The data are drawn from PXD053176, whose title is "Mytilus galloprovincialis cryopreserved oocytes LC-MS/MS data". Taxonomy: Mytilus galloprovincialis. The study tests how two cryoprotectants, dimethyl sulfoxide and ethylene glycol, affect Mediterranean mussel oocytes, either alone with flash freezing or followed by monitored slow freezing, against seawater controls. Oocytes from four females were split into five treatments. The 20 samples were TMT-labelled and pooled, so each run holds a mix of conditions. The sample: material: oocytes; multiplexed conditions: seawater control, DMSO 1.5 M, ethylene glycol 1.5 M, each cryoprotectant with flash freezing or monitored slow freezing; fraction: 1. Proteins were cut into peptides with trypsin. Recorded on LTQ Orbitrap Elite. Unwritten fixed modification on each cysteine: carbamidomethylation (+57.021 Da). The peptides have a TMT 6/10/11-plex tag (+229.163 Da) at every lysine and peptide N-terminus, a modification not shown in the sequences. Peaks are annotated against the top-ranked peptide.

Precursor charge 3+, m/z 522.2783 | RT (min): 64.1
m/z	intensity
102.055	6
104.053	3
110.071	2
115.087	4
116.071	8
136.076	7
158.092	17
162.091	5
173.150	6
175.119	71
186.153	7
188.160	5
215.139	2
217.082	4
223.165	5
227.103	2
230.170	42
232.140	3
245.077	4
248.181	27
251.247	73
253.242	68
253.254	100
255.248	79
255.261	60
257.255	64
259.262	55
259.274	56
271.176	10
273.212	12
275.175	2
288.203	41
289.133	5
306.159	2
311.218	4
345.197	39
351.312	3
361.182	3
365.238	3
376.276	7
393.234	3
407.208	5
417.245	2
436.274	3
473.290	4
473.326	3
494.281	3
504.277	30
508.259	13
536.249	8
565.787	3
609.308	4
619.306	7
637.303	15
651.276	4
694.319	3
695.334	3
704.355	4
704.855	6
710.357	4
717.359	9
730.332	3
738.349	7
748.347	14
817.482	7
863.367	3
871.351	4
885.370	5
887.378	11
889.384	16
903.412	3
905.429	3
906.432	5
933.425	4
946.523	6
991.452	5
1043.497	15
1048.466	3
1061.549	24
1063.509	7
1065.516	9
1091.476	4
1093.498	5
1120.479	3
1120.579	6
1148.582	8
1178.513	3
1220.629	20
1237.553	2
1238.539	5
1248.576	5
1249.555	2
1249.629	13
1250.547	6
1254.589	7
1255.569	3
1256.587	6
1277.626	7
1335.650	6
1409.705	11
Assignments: 175.119 y1, 288.203 y2, 417.245 y3, 504.277 y4, 619.306 y5, 748.347 y6, 863.367 y7, 1220.629 y8, 345.197 b1, 817.482 b3, 946.523 b4, 1061.549 b5, 1148.582 b6, 1277.626 b7, 158.092 y1-NH3, 271.176 y2-NH3, 730.332 y6-H2O, 565.787 b6-H2O 2+, 1249.629 a7, 717.359 KDED internal, 102.055 E immonium, 230.170 whole tag
Call: N(+0.98)KDEDSELR 0.99
Modifications: deamidation on N1
Molecular formula: C59[13C]8H111N15[15N]2O25
Theoretical neutral mass: 1563.8146 Da
Order taken from the database: none